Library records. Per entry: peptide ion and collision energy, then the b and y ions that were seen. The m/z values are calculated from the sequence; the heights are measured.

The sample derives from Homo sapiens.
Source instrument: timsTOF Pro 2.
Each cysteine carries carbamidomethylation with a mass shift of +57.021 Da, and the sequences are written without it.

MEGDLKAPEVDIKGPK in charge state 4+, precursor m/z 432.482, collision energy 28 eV
m=215.1446 h=39 y4++,
m=244.1656 h=63 y2,
m=261.0904 h=38 b2,
m=301.1870 h=38 y3,
m=429.2820 h=49 y4,
m=433.1388 h=39 b4,
m=486.2288 h=43 b9++,
m=491.7820 h=50 y9++,
m=527.3006 h=43 y10++,
m=542.3661 h=38 y5,
m=657.3930 h=100 y6,
m=756.4614 h=36 y7,
m=885.5040 h=19 y8,
m=982.5568 h=32 y9

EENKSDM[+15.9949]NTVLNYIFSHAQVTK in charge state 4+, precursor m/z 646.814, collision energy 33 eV
m=248.1605 h=73 y2,
m=259.0925 h=59 b2,
m=347.2289 h=100 y3,
m=459.2456 h=45 y8++,
m=475.2875 h=42 y4,
m=501.2303 h=43 b4,
m=515.7877 h=61 y9++,
m=533.2113 h=57 b9++,
m=546.3246 h=59 y5,
m=582.7455 h=7 b10++,
m=588.2624 h=30 b5,
m=597.3193 h=61 y10++,
m=654.3408 h=3 y11++,
m=683.3835 h=41 y6,
m=703.2893 h=30 b6,
m=710.8828 h=59 y12++,
m=760.4170 h=29 y13++,
m=770.4155 h=77 y7,
m=810.9409 h=34 y14++,
m=850.3247 h=19 b7,
m=867.9623 h=83 y15++,
m=917.4839 h=75 y8,
m=1030.5680 h=28 y9,
m=1065.4153 h=23 b9,
m=1164.4838 h=26 b10,
m=1193.6313 h=22 y10,
m=1307.6743 h=51 y11

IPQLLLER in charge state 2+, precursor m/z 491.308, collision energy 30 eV
m=304.1616 h=15 y2,
m=339.2027 h=15 b3,
m=417.2456 h=11 y3,
m=452.2867 h=11 b4,
m=530.3297 h=35 y4,
m=565.3708 h=10 b5,
m=643.4138 h=100 y5,
m=678.4549 h=13 b6,
m=771.4723 h=67 y6,
m=868.5251 h=31 y7

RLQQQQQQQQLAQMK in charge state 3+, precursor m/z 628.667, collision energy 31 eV
m=270.1924 h=23 b2,
m=278.1533 h=61 y2,
m=398.2510 h=51 b3,
m=406.2119 h=66 y3,
m=455.7463 h=72 b7++,
m=477.2490 h=38 y4,
m=487.7580 h=77 y8++,
m=519.7756 h=59 b8++,
m=526.3096 h=100 b4,
m=590.3331 h=65 y5,
m=654.3682 h=53 b5,
m=704.3762 h=75 b11++,
m=718.3916 h=61 y6,
m=782.4268 h=35 b6,
m=846.4502 h=51 y7,
m=910.4854 h=49 b7,
m=974.5088 h=52 y8,
m=1038.5439 h=35 b8,
m=1102.5674 h=19 y9,
m=1166.6025 h=36 b9,
m=1230.6260 h=37 y10,
m=1294.6611 h=45 b10

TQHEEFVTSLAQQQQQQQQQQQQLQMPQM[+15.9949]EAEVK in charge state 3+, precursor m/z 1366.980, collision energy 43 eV
m=367.1725 h=100 b3,
m=575.3035 h=81 y5,
m=947.4503 h=71 y8,
m=1319.6334 h=91 y11,
m=1390.6528 h=79 b23++

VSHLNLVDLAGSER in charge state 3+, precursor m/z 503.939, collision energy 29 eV
m=316.6718 h=82 y6++,
m=448.2150 h=100 y4,
m=480.2614 h=49 y9++,
m=519.2521 h=23 y5,
m=551.2936 h=36 b5,
m=664.3777 h=47 b6,
m=747.3632 h=74 y7,
m=878.4730 h=49 b8,
m=991.5571 h=46 b9

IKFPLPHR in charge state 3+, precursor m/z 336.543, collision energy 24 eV
m=312.1779 h=57 y2,
m=383.7216 h=38 y6++,
m=389.2547 h=58 b3,
m=409.2306 h=100 y3,
m=417.2552 h=45 b7++,
m=486.3075 h=35 b4,
m=522.3147 h=43 y4,
m=619.3674 h=68 y5,
m=766.4359 h=45 y6

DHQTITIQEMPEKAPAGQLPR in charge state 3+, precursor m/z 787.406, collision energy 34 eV
m=253.0931 h=62 b2,
m=482.1994 h=100 b4,
m=647.8505 h=81 y12++,
m=738.4257 h=47 y7,
m=883.4669 h=85 y16++,
m=937.5578 h=78 y9,
m=1163.6531 h=62 y11,
m=1197.5569 h=76 b10

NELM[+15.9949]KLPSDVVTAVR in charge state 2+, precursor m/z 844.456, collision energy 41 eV
m=244.0928 h=67 b2,
m=357.1768 h=55 b3,
m=446.2722 h=56 y4,
m=504.2122 h=36 b4,
m=545.3406 h=40 y5,
m=632.3073 h=47 b5,
m=644.4090 h=43 y6,
m=745.3913 h=100 b6,
m=846.4680 h=51 y8,
m=943.5208 h=66 y9,
m=1044.5031 h=4 b9,
m=1056.6047 h=18 y10,
m=1184.6997 h=42 y11

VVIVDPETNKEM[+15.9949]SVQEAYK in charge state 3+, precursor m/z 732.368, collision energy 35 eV
m=312.2282 h=97 b3,
m=411.2966 h=49 b4,
m=612.8271 h=57 b11++,
m=722.3428 h=78 y12++,
m=737.3828 h=76 y6,
m=824.4149 h=22 y7,
m=835.3905 h=100 y14++,
m=892.9040 h=97 y15++,
m=942.4382 h=25 y16++,
m=943.4642 h=55 b17++,
m=971.4503 h=33 y8,
m=998.9802 h=43 y17++,
m=1048.5144 h=59 y18++,
m=1100.4928 h=49 y9

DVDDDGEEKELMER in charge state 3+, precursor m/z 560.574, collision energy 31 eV
m=304.1616 h=77 y2,
m=435.2020 h=73 y3,
m=548.2861 h=67 y4,
m=675.7957 h=100 y11++,
m=677.3287 h=61 y5,
m=733.3092 h=50 y12++,
m=805.4236 h=41 y6,
m=934.4662 h=82 y7,
m=1120.5303 h=34 y9

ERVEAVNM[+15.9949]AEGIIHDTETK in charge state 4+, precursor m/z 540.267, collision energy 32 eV
m=385.2194 h=64 b3,
m=514.2620 h=93 b4,
m=571.7880 h=65 y10++,
m=585.2991 h=65 b5,
m=593.2777 h=77 y5,
m=684.3675 h=56 b6,
m=730.3366 h=100 y6,
m=787.3799 h=55 y14++,
m=798.4105 h=48 b7,
m=843.4207 h=67 y7,
m=945.4459 h=18 b8,
m=956.5048 h=63 y8

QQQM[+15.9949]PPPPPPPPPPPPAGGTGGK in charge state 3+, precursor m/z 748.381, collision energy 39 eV
m=362.2034 h=71 y4,
m=385.1830 h=77 b3,
m=419.2249 h=48 y5,
m=419.7245 h=58 y10++,
m=468.2509 h=76 y11++,
m=516.7773 h=32 y12++,
m=532.2184 h=100 b4,
m=547.2834 h=46 y7,
m=565.3036 h=66 y13++,
m=613.8300 h=64 y14++,
m=629.2712 h=55 b5,
m=644.3362 h=92 y8,
m=662.3564 h=56 y15++,
m=726.3239 h=76 b6,
m=741.3890 h=58 y9,
m=759.4092 h=60 y17++,
m=823.3767 h=62 b7,
m=838.4418 h=43 y10,
m=920.4294 h=56 b8,
m=935.4945 h=43 y11,
m=1017.4822 h=40 b9,
m=1032.5472 h=28 y12,
m=1114.5350 h=25 b10,
m=1129.6001 h=52 y13

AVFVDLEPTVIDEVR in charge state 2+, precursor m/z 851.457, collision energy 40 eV
m=274.1874 h=5 y2,
m=318.1812 h=30 b3,
m=403.2299 h=6 y3,
m=417.2496 h=7 b4,
m=518.2569 h=5 y4,
m=532.2766 h=25 b5,
m=631.3409 h=20 y5,
m=645.3607 h=24 b6,
m=730.4094 h=5 y6,
m=774.4033 h=28 b7,
m=831.4570 h=4 y7,
m=871.4560 h=3 b8,
m=928.5098 h=100 y8,
m=972.5037 h=2 b9,
m=1057.5524 h=26 y9,
m=1071.5721 h=2 b10,
m=1170.6365 h=7 y10,
m=1184.6561 h=2 b11,
m=1285.6635 h=12 y11,
m=1384.7318 h=4 y12,
m=1428.7257 h=2 b13,
m=1531.8003 h=1 y13